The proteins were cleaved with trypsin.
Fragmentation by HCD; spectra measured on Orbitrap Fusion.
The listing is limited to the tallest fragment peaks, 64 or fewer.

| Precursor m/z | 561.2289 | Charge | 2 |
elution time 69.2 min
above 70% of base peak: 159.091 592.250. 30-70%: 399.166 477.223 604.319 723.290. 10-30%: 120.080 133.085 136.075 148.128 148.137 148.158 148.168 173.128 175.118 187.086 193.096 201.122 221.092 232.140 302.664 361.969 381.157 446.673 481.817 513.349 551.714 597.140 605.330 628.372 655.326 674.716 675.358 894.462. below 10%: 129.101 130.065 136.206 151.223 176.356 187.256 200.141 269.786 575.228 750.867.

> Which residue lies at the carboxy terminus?
Arginine (R).

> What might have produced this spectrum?
[-17.0265]-QTWMDNMGR
Confidence: secure

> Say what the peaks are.
159.091 W immonium
175.118 y(1)
232.140 y(2)
381.157 b(3)-H2O
399.166 b(3)
446.673 y(7)-NH3++
477.223 y(4)
575.228 y(5)-NH3
592.250 y(5)
723.290 y(6)